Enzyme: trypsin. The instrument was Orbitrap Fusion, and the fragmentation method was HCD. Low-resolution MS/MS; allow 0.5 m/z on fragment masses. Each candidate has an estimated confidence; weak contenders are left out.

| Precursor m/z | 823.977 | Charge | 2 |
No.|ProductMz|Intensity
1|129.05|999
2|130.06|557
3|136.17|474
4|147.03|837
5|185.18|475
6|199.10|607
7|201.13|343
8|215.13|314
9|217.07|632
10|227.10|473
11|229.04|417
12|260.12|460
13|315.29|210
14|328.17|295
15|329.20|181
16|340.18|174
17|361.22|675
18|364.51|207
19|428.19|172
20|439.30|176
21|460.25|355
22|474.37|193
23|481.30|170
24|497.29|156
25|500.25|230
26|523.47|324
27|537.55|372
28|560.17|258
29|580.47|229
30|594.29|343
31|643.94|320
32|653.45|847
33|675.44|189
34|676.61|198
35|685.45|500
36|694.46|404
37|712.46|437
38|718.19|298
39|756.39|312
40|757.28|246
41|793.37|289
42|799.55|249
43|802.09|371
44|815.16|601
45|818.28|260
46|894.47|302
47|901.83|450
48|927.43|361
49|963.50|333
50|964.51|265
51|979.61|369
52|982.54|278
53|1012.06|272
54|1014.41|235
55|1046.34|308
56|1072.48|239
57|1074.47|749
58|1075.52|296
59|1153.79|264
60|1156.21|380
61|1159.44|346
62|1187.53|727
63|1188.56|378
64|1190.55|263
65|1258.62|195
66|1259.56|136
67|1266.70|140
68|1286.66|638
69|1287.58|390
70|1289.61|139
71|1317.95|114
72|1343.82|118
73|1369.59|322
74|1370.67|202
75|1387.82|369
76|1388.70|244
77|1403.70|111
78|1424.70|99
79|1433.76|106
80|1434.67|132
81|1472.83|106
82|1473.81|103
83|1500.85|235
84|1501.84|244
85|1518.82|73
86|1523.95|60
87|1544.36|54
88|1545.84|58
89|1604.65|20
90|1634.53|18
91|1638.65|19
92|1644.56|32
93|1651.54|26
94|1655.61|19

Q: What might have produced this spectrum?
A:
1) LIDGRESVGFLVTIK: 0.99

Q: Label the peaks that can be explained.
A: y1 147.03, y2 260.12, y3 361.22, y4 460.25, y9 963.50, y12^2+ 653.45, b2 227.10, b9 927.43, b10 1074.47, b11 1187.53, b11^2+ 594.29, b12 1286.66, b12^2+ 643.94, b13 1387.82, b13^2+ 694.46, b14 1500.85, y1-H2O 129.05, y13-NH3 1403.70, a2 199.10, a12 1258.62, p-H2O^2+ 815.16, b11 isotope 1188.56, b12 isotope 1287.58, b13 isotope 1388.70, b14 isotope 1501.84

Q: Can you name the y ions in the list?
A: y1, y2, y3, y4, y9 and y12.

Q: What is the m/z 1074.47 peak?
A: For m/z 1074.47, the assignment is b10: the first 10 residues (LIDGRESVGF), charge 1+.

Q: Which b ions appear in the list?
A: b2, b9, b10, b11, b12, b13 and b14.